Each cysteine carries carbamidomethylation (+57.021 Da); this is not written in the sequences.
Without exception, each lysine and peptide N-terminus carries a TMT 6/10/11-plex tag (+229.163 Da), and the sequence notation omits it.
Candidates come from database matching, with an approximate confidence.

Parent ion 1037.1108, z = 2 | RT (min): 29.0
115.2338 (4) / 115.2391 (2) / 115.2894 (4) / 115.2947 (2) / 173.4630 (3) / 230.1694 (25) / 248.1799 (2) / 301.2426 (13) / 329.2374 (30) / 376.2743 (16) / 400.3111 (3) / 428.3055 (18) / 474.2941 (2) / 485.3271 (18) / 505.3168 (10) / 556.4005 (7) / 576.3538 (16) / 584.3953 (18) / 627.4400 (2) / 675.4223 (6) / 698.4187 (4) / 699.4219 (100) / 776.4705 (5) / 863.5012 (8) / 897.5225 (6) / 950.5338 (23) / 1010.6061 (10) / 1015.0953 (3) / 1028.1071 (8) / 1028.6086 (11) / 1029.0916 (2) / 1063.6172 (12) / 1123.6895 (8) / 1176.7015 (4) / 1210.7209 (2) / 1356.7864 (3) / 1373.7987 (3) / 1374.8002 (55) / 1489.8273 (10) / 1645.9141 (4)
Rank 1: VVGVDPTLISSTVAEK
Confidence: very high
Monoisotopic mass: 2072.2135 Da
Precursor mass error: -3.1 ppm
Intensity explained: 93%
Bonds covered: 14 of 15
Protein's organism: Chaetomium thermophilum
Residues whose order the peaks leave open: P6-T7
Annotation:
376.2743	y_1
505.3168	y_2
576.3538	y_3
675.4223	y_4
776.4705	y_5
863.5012	y_6
950.5338	y_7
1063.6172	y_8
1176.7015	y_9
1374.8002	y_11
1489.8273	y_12
1645.9141	y_14
329.2374	b_1
428.3055	b_2
485.3271	b_3
584.3953	b_4
699.4219	b_5
897.5225	b_7
1010.6061	b_8
1123.6895	b_9
1210.7209	b_10
1356.7864	y_11-H2O
301.2426	a_1
400.3111	a_2
556.4005	a_4
1028.1071	parent-H2O(2+)
230.1694	intact tag
1028.6086	parent-H2O(2+) isotope

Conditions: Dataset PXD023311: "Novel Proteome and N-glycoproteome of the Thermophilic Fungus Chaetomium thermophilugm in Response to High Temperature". The sample was prepared from Thermochaetoides thermophila. Conditions of this sample: strain: CGMCC 3.17990; material: mycelium; medium: CCM medium; time: 3 days growth; temperature: 30, 50 and 55 °C mixed in one TMT set; fraction: 7. The proteins underwent trypsin digestion. Spectra from Q Exactive Plus, fragmentation method HCD.